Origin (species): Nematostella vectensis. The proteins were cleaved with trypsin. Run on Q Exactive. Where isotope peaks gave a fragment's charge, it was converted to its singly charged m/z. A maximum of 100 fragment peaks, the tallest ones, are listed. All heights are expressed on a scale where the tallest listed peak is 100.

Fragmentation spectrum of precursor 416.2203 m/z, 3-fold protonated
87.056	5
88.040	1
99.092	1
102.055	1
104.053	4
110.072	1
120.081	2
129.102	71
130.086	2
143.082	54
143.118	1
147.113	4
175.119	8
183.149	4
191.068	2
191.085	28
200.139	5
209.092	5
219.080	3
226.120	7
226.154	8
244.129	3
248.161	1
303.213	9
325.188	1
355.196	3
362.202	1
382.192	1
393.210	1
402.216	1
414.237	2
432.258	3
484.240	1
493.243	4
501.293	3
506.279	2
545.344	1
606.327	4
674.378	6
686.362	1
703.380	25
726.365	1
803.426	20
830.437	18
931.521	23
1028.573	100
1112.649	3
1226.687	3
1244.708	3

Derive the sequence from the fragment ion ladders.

Precursor m/z 416.2203, charge 3+, neutral mass 1245.639 Da.

y series | from C-terminus | start H2O + H+ (19.018):
y1 175.119: +156.101 = R
y2 303.213: +128.094 = K
y3 432.258: +129.045 = E
y4 545.344: +113.086 = L/I
y5 674.378: +129.034 = E
y6 803.426: +129.048 = E
y7 931.521: +128.095 = K
y8 1028.573: +97.052 = P
How far from the last y ion to MH+? 218.07 = a gap that fits A + M(+15.99), or M + S (order open)

Sequence with mass gaps: <218.07>PKEELEKR. Each L may be isoleucine.

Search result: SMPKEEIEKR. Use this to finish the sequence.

SM weighs 218.073, for the gap of 218.07.
Total: 1245.639 Da calculated, 1245.639 Da from the precursor.

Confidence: confident
Annotated peaks: immonium E 102.06, immonium M 104.05, y1 175.12, a2 191.09, b2 219.08, internal-PK 226.15, y2 303.21, internal-PKE 355.20, y6-H2O++ 393.21, y6++ 402.22, y3 432.26, internal-PKEE 484.24, y8-NH3++ 506.28, y4 545.34, y5 674.38, internal-PKEEIE 726.37, y6 803.43, y7 931.52, y8 1028.57